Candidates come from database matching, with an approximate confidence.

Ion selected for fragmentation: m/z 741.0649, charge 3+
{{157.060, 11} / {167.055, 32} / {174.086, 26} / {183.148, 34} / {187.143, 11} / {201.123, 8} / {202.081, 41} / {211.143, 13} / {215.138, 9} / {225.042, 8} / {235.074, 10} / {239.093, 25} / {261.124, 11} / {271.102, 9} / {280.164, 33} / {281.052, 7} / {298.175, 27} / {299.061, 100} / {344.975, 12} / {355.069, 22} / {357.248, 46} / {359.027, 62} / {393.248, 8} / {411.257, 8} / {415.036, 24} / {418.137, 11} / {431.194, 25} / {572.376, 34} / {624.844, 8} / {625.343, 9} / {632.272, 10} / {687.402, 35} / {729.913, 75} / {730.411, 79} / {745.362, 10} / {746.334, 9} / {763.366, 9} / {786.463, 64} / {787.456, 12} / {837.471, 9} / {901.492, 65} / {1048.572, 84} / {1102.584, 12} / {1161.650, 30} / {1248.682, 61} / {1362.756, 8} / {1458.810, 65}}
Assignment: NSSM[+15.9949]LTLPLSLFDVDSKPLK, high, 99%
Modifications: oxidation on M4 | Molecular formula: C99H165N23O32S | Monoisotopic mass: 2220.1712 Da | Error: +0.8 ppm | Share of listed intensity explained: 71% | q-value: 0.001 | Source protein: Ubl carboxyl-terminal hydrolase 18 (USP18, Q9UMW8) | Protein positions: 188-207 | Measured neutral mass: 2220.173 Da
Interpreted peaks: 174.086 [a2], 183.148 [int(LP-CO)], 187.143 [int(LT-CO)], 201.123 [int(LS)], 202.081 [b2], 211.143 [int(LP)], 215.138 [int(LT)], 235.074 [int(SM[+15.9949])], 261.124 [int(M[+15.9949]L)], 271.102 [b3-H2O], 280.164 [int(PLS-H2O)], 298.175 [int(PLS)], 357.248 [y3], 411.257 [int(LPLS)], 418.137 [b4-H2O], 572.376 [y5], 624.844 [y11 2+], 625.343 [y11 2+ M+1], 632.272 [b6-H2O], 687.402 [y6], 729.913 [y13 2+], 730.411 [y13 2+ M+1], 745.362 [b7-H2O], 746.334 [b7-NH3], 763.366 [b7], 786.463 [y7], 901.492 [y8], 1048.572 [y9], 1161.650 [y10], 1248.682 [y11], 1458.810 [y13]

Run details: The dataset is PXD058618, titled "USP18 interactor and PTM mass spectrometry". Taxon: Homo sapiens. Recorded for this sample: strain: HEK293T; material: cells (immunoprecipitate gel band); extract: anti-FLAG immunoprecipitation. Protein digestion was performed with trypsin. MS/MS on Q Exactive HF, fragmentation by HCD.